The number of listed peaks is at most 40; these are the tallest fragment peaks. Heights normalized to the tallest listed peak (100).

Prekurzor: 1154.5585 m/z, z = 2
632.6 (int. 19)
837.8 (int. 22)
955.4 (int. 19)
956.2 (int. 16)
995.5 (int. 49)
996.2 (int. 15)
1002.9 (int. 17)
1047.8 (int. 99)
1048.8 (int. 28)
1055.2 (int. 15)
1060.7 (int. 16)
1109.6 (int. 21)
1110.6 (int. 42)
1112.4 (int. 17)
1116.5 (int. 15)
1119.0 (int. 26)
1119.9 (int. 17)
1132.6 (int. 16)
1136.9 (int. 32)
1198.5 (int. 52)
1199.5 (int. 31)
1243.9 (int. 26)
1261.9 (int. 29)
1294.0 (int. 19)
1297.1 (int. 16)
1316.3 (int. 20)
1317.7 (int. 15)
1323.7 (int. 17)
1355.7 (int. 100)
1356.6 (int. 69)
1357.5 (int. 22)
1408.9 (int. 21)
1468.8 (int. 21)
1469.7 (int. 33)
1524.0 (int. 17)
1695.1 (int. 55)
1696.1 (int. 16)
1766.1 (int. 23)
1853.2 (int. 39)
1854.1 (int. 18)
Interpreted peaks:
y6: 632.6
y10: 1047.8
y10 isotope: 1048.8
y21-H2O++: 1060.7
b13-H2O: 1243.9
b13: 1261.9
y12: 1294.0
y13: 1408.9
y14: 1524.0
y16: 1695.1
y16 isotope: 1696.1
y17: 1766.1
y18: 1853.2
y18 isotope: 1854.1
Candidate peptides:
1. AVATISAGNDDFVGNMIADAIDK, highly likely
PTMs: none | Calculated mass: 2307.1053 Da | Matched intensity: 37% | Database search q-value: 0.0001 | Protein match: RuBisCO large subunit-binding protein subunit alpha, chloroplastic (SELMODRAFT_104038, D8RRA0) | Residues: 150-172 | Taxon: Selaginella moellendorffii | Measured neutral mass: 2307.102 Da | Residues whose order the peaks leave open: A1-I5, G8-N9, F12-V13, G14-I17, A18-K23

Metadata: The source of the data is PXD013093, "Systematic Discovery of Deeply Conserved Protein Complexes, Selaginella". The material is from Selaginella moellendorffii. Co-fractionation mass spectrometry of a native protein extract from the spike moss Selaginella moellendorffii to discover conserved protein complexes. One extract from green tissue was separated by size exclusion chromatography and by a triple-column ion exchange series, and each fraction was analysed by LC-MS/MS. The proteins underwent trypsin digestion. MS used: Orbitrap Fusion Lumos. Fragment tolerance: 0.5 m/z.